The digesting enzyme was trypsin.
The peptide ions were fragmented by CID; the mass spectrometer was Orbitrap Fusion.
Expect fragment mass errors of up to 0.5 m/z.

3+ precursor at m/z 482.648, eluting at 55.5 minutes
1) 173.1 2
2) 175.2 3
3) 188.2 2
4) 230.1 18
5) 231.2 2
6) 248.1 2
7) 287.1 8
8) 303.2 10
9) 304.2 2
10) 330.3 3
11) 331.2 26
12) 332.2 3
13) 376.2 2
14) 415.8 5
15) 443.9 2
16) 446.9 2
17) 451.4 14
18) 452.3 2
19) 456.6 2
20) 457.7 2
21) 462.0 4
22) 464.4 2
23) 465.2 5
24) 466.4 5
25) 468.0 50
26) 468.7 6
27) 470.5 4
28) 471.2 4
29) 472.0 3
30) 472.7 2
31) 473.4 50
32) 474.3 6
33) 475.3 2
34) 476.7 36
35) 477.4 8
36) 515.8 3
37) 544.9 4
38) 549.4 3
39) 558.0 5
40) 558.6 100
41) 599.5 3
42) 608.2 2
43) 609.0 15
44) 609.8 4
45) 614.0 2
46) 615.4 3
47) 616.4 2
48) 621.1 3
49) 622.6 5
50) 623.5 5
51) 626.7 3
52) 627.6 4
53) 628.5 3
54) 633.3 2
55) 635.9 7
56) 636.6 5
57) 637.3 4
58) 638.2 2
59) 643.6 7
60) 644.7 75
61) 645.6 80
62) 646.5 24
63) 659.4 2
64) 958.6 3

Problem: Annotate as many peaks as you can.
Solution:
ion	m/z
y1 +K[+229.1629]	376.2
y2 +P	473.4
y6²⁺	558.6
b1 +[+229.1629]-T	331.2
a1	303.2
precursor-H2O³⁺	476.7
y2 13C	474.3

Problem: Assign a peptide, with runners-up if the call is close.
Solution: [+229.1629]-TPSTK[+229.1629]PK[+229.1629]
Est. probability: 90%
Could also be: none

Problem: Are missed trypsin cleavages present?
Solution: Missed cleavages: none.

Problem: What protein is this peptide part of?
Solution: Cytospin-B (SPECC1, Q5M775), residues 149 to 155.